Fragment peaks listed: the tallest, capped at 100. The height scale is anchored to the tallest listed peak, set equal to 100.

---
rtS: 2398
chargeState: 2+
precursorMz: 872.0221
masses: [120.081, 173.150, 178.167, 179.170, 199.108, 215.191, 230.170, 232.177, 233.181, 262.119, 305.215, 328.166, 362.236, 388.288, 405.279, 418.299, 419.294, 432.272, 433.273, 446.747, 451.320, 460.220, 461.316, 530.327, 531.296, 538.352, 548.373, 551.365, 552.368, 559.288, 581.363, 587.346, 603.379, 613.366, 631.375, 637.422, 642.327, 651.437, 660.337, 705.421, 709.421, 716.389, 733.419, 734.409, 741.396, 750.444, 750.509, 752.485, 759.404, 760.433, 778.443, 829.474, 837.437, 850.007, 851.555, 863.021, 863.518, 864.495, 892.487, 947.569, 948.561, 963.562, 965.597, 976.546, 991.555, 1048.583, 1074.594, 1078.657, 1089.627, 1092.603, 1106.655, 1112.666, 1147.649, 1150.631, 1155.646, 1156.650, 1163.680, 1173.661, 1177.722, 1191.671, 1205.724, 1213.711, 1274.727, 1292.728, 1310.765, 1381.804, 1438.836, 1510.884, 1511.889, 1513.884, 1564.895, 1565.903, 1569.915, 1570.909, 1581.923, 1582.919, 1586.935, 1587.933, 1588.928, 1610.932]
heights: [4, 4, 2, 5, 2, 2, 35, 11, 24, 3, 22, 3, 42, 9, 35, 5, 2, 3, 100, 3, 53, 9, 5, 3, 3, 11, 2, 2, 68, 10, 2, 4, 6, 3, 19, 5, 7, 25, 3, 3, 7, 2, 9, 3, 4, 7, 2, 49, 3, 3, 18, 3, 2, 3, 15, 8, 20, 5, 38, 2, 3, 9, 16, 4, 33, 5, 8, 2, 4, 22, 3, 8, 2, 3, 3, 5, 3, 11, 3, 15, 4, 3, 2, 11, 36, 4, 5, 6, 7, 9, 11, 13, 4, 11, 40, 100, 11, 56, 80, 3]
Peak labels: [(451.320, "y1"), (552.368, "y2"), (651.437, "y3"), (752.485, "y4"), (851.555, "y5"), (965.597, "y6"), (1112.666, "y7"), (1213.711, "y8"), (1310.765, "y9"), (1381.804, "y10"), (362.236, "b1"), (433.273, "b2"), (530.327, "b3"), (631.375, "b4"), (778.443, "b5"), (892.487, "b6"), (991.555, "b7"), (1092.603, "b8"), (1191.671, "b9"), (1292.728, "b10"), (948.561, "y6-NH3"), (613.366, "b4-H2O"), (760.433, "b5-H2O"), (1074.594, "b8-H2O"), (1173.661, "b9-H2O"), (405.279, "a2"), (603.379, "a4"), (750.444, "a5"), (864.495, "a6"), (963.562, "a7"), (1163.680, "a9"), (863.021, "prec-H2O^2"), (199.108, "PT internal"), (262.119, "FN internal"), (460.220, "PTFN internal"), (559.288, "PTFNV internal"), (660.337, "PTFNVT internal"), (120.081, "imm F"), (305.215, "whole tag")]
Match: (tmtpro)-GAPTFNVTVTK(tmtpro), probability 0.99
Share of listed intensity explained: 55%
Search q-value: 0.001
Protein match: Profilin-1 (PFN1, P07737)
Residues: 95-105
Taxon: Homo sapiens
Neutral mass: 1742.030 Da
Cleavage: one end was not made by the enzyme
Stretches of unproven order: none

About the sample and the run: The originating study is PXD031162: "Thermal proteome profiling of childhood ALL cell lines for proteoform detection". Sample origin: Homo sapiens. Experimental condition: material: cells; health: childhood B cell precursor acute lymphoblastic leukemia; extract: soluble protein after heat treatment; fraction: 56. Proteolysis: trypsin. Mass spectrometer: Q Exactive HF. Fragmentation method: HCD.